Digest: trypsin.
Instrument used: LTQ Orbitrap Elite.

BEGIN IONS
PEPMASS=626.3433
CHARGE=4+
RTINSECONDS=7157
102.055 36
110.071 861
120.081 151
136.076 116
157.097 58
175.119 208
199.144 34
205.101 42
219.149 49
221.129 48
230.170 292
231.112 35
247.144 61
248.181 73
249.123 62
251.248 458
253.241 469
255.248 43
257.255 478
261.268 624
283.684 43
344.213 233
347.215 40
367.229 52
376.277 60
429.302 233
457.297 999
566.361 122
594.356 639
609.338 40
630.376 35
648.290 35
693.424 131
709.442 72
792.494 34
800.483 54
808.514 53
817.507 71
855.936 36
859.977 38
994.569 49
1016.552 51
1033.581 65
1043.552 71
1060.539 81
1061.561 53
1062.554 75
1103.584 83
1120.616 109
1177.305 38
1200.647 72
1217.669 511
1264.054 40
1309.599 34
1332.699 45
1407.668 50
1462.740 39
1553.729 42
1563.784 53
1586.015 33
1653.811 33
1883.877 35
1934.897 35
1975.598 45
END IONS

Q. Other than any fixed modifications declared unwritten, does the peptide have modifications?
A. Yes. Modification entry: a TMT 6/10/11-plex tag on the N-terminus and a TMT 6/10/11-plex tag on K16.

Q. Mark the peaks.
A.
175.119	y1 +R
817.507	y5
1033.581	y7 +SE
1120.616	y8 +S
1217.669	y9 +P
609.338	y9²⁺
1462.740	y11 +MN
855.936	y13²⁺ +FT
344.213	b1 +(tmt)-N
457.297	b2 +L
594.356	b3 +H
693.424	b4 +V
347.215	b4²⁺
792.494	b5 +V
630.376	y3-NH3
800.483	y5-NH3
1016.552	y7-NH3
1103.584	y8-NH3
1200.647	y9-NH3
429.302	a2
566.361	a3
199.144	VV internal
219.149	VF-CO internal
221.129	FT-CO internal
231.112	FT-H2O internal
247.144	VF internal
249.123	FT internal
102.055	Imm-E
110.071	Imm-H
120.081	Imm-F
230.170	intact tag

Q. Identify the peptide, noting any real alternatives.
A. (tmt)-NLHVVFTMNPSSEGLK(tmt)DR
How sure: 0.99

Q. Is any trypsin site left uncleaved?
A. missed=1; after K16.